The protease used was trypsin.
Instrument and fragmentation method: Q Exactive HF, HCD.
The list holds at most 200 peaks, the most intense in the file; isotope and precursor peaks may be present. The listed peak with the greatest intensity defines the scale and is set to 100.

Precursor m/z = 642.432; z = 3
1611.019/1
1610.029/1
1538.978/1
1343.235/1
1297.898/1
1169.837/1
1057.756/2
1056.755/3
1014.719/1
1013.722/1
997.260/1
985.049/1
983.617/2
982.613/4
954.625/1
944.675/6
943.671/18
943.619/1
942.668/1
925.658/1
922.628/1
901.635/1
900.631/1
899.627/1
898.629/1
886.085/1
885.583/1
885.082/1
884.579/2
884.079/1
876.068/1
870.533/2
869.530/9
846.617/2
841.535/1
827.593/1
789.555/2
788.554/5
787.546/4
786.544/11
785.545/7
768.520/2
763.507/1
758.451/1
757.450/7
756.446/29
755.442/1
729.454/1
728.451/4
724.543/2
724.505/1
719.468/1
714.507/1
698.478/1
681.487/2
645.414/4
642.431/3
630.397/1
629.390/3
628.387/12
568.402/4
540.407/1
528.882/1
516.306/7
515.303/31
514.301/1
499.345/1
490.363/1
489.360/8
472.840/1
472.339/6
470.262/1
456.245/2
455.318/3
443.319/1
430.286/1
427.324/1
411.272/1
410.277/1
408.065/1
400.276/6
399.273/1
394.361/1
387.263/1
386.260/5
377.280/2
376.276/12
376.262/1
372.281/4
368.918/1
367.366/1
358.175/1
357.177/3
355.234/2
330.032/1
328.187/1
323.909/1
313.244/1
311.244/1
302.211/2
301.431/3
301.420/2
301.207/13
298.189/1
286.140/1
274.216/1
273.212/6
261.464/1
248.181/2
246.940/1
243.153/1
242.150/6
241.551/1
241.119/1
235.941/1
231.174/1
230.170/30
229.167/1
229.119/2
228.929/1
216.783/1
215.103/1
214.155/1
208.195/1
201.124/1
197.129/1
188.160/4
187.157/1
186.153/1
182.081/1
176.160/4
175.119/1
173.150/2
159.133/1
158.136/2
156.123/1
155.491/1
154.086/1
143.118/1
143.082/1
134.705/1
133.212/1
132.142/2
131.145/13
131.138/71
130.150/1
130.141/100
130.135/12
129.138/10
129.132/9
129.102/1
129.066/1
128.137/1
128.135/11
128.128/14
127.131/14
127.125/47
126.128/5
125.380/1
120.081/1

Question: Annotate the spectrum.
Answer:
376.276 y1
489.360 y2
846.617 y3
943.671 y4
472.339 y4²⁺
1056.755 y5
528.882 y5²⁺
1169.837 y6
1297.898 y7
763.507 y9²⁺
301.207 b1
400.276 b2
515.303 b3
628.387 b4
756.446 b5
869.530 b6
982.613 b7
925.658 y4-H2O
273.212 a1
372.281 a2
728.451 a5
841.535 a6
954.625 a7
642.431 prec³⁺
201.124 int DL-CO
214.155 int LQ-CO
215.103 int VD
229.119 int DL
242.150 int LQ
328.187 int VDL
355.234 int LQI
357.177 int DLQ
427.324 int PK[TMT6plex]-CO
455.318 int PK[TMT6plex]
456.245 int VDLQ
470.262 int DLQI
568.402 int LPK[TMT6plex]
681.487 int ILPK[TMT6plex]
230.170 cleaved tag
126.128 tag reporter
127.125 tag reporter
127.131 tag reporter
128.128 tag reporter
128.135 tag reporter
128.137 tag reporter
129.132 tag reporter
129.138 tag reporter
130.135 tag reporter
130.141 tag reporter
131.138 tag reporter
131.145 tag reporter
132.142 tag reporter+i
231.174 cleaved tag+i
243.153 int LQ+i
274.216 a1+i
302.211 b1+i
377.280 y1+i
472.840 y4²⁺+i
490.363 y2+i
516.306 b3+i
629.390 b4+i
630.397 b4+2i
729.454 a5+i
757.450 b5+i
758.451 b5+2i
870.533 b6+i
944.675 y4+i
983.617 b7+i
1057.756 y5+i

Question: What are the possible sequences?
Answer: [TMT6plex]-AVDLQILPK[TMT6plex]IK[TMT6plex]
Probability: 99%
Could also be: nothing close

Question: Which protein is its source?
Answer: Large ribosomal subunit protein eL6 (Rpl6, P47911), residues 260 to 270.

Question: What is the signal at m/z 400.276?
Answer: That peak, m/z 400.276, is b2: the first 2 residues (AV), charge 1+.

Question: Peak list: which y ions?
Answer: y1, y2, y3, y4, y5, y6, y7 and y9.